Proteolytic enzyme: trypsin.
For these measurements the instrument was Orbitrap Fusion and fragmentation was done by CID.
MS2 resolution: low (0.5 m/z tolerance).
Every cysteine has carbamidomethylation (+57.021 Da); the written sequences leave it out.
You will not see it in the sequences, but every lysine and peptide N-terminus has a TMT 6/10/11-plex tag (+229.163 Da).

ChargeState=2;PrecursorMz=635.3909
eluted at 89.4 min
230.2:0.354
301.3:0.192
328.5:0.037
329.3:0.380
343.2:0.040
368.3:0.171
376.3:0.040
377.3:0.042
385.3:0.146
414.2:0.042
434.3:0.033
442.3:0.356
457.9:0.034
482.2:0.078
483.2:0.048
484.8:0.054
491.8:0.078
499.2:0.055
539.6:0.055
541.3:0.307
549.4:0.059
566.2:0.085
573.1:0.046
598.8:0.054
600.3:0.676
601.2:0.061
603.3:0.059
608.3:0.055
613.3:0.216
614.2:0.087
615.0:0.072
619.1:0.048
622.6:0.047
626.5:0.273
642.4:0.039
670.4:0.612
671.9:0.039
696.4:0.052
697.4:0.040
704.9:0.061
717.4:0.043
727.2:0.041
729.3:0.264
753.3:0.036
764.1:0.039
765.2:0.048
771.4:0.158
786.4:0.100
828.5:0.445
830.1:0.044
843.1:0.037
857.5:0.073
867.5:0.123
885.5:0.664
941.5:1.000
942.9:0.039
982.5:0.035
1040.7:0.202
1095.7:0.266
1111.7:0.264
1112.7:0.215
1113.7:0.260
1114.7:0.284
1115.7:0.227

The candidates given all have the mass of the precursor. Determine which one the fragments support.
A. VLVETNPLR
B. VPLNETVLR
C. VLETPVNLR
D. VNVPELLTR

A.

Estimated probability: 0.99
Assignments:
- a1+, 301.3
- b1+, 329.3
- y3+, 385.3
- b2+, 442.3
- y4-NH3+, 482.2
- y4+, 499.2
- b3+, 541.3
- y5+, 600.3
- y5+ 13C, 601.2
- precursor-H2O++, 626.5
- a4+, 642.4
- b4+, 670.4
- y6+, 729.3
- b5+, 771.4
- y7+, 828.5
- a6+, 857.5
- b6-H2O+, 867.5
- b6+, 885.5
- y8+, 941.5
- b7+, 982.5
- b8+, 1095.7